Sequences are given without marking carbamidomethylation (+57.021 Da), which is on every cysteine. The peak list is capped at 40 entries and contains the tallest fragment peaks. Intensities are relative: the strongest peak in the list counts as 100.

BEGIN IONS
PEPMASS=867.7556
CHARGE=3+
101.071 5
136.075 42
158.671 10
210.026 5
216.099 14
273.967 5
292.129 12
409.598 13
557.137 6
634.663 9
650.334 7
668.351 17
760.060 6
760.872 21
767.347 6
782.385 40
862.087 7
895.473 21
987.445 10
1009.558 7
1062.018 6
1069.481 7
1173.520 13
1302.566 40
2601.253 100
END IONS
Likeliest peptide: CERPLQ[-17.0265]GYSVEYQLLNGGELHR [35%]
Measured neutral mass: 2600.245 Da
Marked peaks:
  668.351 y6
  782.385 y7
  895.473 y8
  650.334 y11^2
  767.347 b6
  987.445 b8
  1173.520 b10
  1302.566 b11
  862.087 prec-NH3^3
  2601.253 prec
  292.129 YQ internal
  101.071 immonium Q
  136.075 immonium Y

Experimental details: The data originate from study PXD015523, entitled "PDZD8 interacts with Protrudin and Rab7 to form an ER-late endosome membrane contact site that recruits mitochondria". This one is from Homo sapiens. Protease: trypsin. The data come from Q Exactive Plus. Charge deconvolution was applied to those fragments whose charge was readable.